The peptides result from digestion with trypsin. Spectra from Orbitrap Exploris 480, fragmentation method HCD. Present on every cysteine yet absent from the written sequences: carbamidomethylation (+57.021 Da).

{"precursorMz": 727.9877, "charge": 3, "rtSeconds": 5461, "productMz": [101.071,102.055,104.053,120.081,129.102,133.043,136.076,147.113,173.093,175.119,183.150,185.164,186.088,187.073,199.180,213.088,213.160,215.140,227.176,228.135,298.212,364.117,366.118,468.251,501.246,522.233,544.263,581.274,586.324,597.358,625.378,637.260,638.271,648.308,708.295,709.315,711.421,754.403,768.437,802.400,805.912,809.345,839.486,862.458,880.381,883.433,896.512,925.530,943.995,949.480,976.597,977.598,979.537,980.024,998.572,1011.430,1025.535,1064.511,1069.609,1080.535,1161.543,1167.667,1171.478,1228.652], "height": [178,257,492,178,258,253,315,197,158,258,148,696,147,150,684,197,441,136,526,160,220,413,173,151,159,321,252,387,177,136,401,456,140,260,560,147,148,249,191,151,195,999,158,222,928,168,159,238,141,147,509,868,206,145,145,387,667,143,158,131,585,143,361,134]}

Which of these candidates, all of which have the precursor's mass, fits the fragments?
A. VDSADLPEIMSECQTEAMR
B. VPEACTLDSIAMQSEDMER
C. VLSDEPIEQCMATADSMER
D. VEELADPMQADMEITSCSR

Answer: C, VLSDEPIEQCMATADSMER. Matched ions (b and y): 1 for A, 1 for B, 11 for C and 1 for D.

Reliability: 0.99
Annotation: imm Q at 101.07; imm E at 102.06; imm M at 104.05; imm C(cam) at 133.04; y1 at 175.12; a2 at 185.16; b2 at 213.16; y4 at 522.23; b5 at 544.26; y5 at 637.26; y6 at 708.30; b7 at 754.40; y7 at 809.35; y8 at 880.38; b8 at 883.43; y9 at 1011.43